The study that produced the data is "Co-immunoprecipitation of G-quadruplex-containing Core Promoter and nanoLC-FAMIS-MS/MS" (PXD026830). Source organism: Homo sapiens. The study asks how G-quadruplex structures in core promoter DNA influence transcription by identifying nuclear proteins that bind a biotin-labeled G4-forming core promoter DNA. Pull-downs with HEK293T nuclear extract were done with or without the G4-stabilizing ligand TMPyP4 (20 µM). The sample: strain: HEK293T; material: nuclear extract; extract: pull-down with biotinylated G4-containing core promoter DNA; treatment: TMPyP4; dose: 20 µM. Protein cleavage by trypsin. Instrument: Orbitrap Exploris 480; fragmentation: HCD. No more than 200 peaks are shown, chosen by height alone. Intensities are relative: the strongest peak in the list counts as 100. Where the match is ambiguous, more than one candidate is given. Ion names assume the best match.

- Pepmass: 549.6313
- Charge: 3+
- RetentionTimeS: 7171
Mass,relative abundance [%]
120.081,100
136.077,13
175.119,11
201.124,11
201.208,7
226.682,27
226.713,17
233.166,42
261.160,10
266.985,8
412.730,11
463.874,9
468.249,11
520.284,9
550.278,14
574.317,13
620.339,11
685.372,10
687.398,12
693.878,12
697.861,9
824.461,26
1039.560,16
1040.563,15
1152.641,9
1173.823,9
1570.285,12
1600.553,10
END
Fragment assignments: y(1) at 175.12, y(4) at 574.32, y(5) at 687.40, y(6) at 824.46, y(6)^2 at 412.73, y(8) at 1039.56, y(8)^2 at 520.28, y(9) at 1152.64, y(10)^2 at 620.34, y(11)^2 at 693.88, b(2) at 261.16, y(7)-NH3^2 at 468.25, y(11)-NH3^2 at 685.37, a(2) at 233.17, internal SL at 201.12, imm. F at 120.08, y(8) M+1 at 1040.56
Sequence: FLFSLSQHINWVR - 99%
Modified residues: none; Formula: C79H115N21O18; Monoisotopic mass: 1645.8729 Da; Share of listed intensity explained: 71%; Species: Homo sapiens